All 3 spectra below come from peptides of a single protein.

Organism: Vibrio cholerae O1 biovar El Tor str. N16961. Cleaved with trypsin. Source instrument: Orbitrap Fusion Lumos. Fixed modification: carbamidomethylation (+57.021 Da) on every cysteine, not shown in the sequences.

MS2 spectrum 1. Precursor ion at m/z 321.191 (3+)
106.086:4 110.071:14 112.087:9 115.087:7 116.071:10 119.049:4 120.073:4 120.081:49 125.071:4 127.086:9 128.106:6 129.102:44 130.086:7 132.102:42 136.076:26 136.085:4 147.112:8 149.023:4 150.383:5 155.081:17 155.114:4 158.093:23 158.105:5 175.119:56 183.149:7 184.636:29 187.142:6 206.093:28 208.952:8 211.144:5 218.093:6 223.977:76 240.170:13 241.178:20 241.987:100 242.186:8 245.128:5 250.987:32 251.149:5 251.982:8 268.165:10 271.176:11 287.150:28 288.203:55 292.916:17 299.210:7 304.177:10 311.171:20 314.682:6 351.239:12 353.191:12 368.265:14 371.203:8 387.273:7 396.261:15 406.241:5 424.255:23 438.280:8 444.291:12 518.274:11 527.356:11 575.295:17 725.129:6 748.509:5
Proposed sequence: FRVDGVLR - 0.99
Ion assignments: 112.087 [R-NH3 immonium], 120.081 [F immonium], 158.093 [y1-NH3], 175.119 [y1], 271.176 [y2-NH3], 287.150 [b2-NH3], 288.203 [y2], 304.177 [b2], 371.203 [internal-RVD], 387.273 [y3], 444.291 [y4], 518.274 [b4], 575.295 [b5]

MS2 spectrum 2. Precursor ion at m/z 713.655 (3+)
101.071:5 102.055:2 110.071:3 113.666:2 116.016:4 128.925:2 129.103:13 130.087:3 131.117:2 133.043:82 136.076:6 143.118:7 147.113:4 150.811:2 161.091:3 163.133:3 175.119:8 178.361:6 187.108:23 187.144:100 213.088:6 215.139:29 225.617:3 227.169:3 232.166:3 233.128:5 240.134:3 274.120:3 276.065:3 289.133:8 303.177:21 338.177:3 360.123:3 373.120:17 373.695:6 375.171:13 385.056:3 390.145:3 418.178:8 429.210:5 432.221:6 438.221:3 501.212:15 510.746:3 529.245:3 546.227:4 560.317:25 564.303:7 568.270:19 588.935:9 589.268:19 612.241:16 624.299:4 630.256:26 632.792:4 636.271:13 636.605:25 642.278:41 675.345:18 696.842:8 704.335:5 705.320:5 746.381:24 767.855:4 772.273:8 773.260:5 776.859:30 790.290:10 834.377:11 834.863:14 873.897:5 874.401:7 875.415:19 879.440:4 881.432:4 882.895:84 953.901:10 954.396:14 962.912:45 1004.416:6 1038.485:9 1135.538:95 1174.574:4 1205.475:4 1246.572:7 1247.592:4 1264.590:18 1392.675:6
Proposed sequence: TLCPDCKEPYEADKEQR - 0.99
Ion assignments: 101.071 [Q immonium], 102.055 [E immonium], 133.043 [C(cam) immonium], 136.076 [Y immonium], 175.119 [y1], 187.144 [a2], 213.088 [internal-PD], 215.139 [b2], 274.120 [internal-LC], 276.065 [internal-DC], 289.133 [internal-CK], 303.177 [y2], 338.177 [y5^2+], 373.120 [internal-CPD], 373.695 [y6^2+], 375.171 [b3], 418.178 [internal-CKE], 429.210 [y7-H2O^2+], 432.221 [y3], 438.221 [y7^2+], 501.212 [internal-PDCK], 510.746 [y8-H2O^2+], 560.317 [y4], 568.270 [y9^2+], 588.935 [y14^3+], 589.268 [y14^3+ iso1], 630.256 [internal-PDCKE], 632.792 [y10^2+], 642.278 [y15^3+], 675.345 [y5], 696.842 [y11^2+], 746.381 [y6], 767.855 [y12-H2O^2+], 776.859 [y12^2+], 834.377 [y13^2+], 873.897 [y14-H2O^2+], 874.401 [y14-H2O^2+ iso1], 875.415 [y7], 882.895 [y14^2+], 953.901 [y15-H2O^2+], 954.396 [y15-NH3^2+], 962.912 [y15^2+], 1004.416 [b8], 1038.485 [y8], 1135.538 [y9], 1246.572 [y10-H2O], 1264.590 [y10], 1392.675 [y11]

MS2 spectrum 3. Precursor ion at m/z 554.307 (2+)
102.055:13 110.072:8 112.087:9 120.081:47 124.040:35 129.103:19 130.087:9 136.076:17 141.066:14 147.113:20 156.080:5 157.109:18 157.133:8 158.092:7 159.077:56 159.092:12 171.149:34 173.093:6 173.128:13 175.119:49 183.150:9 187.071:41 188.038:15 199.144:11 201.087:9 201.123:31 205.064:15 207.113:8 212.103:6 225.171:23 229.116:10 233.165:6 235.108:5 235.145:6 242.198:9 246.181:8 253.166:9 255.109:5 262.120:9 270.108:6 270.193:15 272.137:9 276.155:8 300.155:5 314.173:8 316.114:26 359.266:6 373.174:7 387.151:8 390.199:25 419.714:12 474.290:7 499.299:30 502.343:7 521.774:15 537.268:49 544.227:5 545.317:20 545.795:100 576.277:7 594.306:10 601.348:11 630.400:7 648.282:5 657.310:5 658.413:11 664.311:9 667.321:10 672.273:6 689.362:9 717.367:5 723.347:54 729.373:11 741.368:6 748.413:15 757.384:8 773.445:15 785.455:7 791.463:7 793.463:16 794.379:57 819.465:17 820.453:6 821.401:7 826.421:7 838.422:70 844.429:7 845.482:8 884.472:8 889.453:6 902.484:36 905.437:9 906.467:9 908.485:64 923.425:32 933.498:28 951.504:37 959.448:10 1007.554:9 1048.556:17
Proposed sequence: RLPFSFANR - 0.99
Ion assignments: 112.087 [R-NH3 immonium], 120.081 [F immonium], 157.109 [y1-H2O], 158.092 [y1-NH3], 175.119 [y1], 242.198 [a2], 253.166 [b2-NH3], 270.193 [b2], 272.137 [y2-NH3], 419.714 [y7^2+], 545.795 [parent-NH3^2+], 594.306 [y5], 601.348 [b5], 664.311 [internal-PFSFAN], 741.368 [y6], 748.413 [b6], 821.401 [y7-NH3], 838.422 [y7], 933.498 [b8], 951.504 [y8]

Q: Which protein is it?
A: Type II secretion system ATPase E (epsE, P37093).

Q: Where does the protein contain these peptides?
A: RLPFSFANR (16-24), FRVDGVLR (155-162), TLCPDCKEPYEADKEQR (395-411).

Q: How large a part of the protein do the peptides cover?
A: Covered residues: 34/503 (7%).